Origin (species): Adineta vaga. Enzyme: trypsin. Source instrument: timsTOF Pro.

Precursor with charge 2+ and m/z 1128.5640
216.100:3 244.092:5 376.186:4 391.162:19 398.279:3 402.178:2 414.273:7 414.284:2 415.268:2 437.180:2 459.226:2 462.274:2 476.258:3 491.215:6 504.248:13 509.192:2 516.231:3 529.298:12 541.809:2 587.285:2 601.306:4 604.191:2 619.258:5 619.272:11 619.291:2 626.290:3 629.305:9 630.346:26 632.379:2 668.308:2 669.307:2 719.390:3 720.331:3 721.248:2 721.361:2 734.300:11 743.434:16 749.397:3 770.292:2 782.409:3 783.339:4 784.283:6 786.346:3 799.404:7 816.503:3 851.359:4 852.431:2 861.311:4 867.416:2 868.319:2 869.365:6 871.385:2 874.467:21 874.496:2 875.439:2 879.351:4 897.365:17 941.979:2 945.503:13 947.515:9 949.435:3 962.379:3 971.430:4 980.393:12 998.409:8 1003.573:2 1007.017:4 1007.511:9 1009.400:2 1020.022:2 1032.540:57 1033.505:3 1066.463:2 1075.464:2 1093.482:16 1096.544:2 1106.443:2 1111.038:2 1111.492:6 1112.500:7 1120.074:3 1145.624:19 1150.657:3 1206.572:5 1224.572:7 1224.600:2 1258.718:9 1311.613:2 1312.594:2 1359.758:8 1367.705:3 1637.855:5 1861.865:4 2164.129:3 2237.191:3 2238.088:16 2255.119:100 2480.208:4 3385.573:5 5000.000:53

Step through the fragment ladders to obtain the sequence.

With a charge of 2+, the precursor at m/z 1128.5640 amounts to 2255.113 Da as a neutral molecule.

Starting from water plus a proton (19.018), the y series reads from the C-terminus:
y 414.273: +395.255 = a stretch that the mass alone does not identify
y 529.298: +115.025 = D
y 630.346: +101.048 = T
y 743.434: +113.088 = L/I
y 874.467: +131.033 = M
y 945.503: +71.036 = A
y 1032.540: +87.037 = S
y 1145.624: +113.084 = L/I
y 1258.718: +113.094 = L/I
y 1359.758: +101.040 = T
y 1637.855: +278.097 = maybe D + Y, or F + M; order not shown
From the last y ion up to MH+: 618.27 = a stretch that the mass alone does not identify

The b series is read from the N-terminus and starts from a proton (1.007):
b2 244.092: +243.085 = maybe D + Q, or E + N, or G + W; order not shown
b3 391.162: +147.070 = F
b4 504.248: +113.086 = L/I
b5 619.272: +115.024 = D
b6 734.300: +115.028 = D
b7 897.365: +163.065 = Y
b8 998.409: +101.044 = T
b9 1111.492: +113.083 = L/I
b10 1224.572: +113.080 = L/I
b11 1311.613: +87.041 = S

What the steps support is [243.085]FLDDYTLLSAMLTD[395.255]; they leave the rest open. Each L may be isoleucine.

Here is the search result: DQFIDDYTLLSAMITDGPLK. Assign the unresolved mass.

DQ accounts for the 243.085 gap (calc. 243.086).
GPLK accounts for the 395.255 gap (calc. 395.253).
Peptide mass: 2255.103 Da (calculated).

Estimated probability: 99%
Fragment assignments: 216.100 a2, 244.092 b2, 376.186 FID internal, 391.162 b3, 414.273 y4, 491.215 FIDD internal, 504.248 b4, 529.298 y5, 619.272 b5, 630.346 y6, 734.300 b6, 743.434 y7, 869.365 a7, 874.467 y8, 879.351 b7-H2O, 897.365 b7, 945.503 y9, 980.393 b8-H2O, 998.409 b8, 1007.017 y18++, 1032.540 y10, 1093.482 b9-H2O, 1111.492 b9, 1112.500 b9 isotope, 1145.624 y11, 1206.572 b10-H2O, 1224.572 b10, 1258.718 y12, 1311.613 b11, 1359.758 y13, 1637.855 y15
Probable co-eluting peptide: SQWNIGISSMFADAIGLAPFK, 2+, precursor 1127.08. Ions: 402.178 b3, 462.274 y4, 629.305 b5, 632.379 y6, 816.503 y8, 1367.705 y13